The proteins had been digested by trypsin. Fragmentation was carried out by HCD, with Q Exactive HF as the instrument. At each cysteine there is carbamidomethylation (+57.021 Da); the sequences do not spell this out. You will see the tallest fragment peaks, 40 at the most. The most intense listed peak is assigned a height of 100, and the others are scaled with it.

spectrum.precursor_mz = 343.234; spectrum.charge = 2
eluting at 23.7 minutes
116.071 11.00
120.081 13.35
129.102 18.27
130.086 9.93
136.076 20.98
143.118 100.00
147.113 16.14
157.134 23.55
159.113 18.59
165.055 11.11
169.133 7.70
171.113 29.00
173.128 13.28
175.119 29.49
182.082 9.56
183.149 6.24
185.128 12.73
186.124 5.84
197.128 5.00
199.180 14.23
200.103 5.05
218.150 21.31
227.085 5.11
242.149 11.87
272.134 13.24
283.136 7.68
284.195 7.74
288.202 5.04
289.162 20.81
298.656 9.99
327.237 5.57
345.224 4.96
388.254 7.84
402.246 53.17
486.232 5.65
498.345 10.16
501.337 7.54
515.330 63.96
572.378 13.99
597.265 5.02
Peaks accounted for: y1 147.11, y2 218.15, y4 388.25, y5 501.34, y6 572.38, b2 185.13, y1-H2O 129.10, y1-NH3 130.09, a2 157.13
Ranking:
- LALGLAK 0.75
- IALGIAK 0.20
I/L variants: identical fragment masses.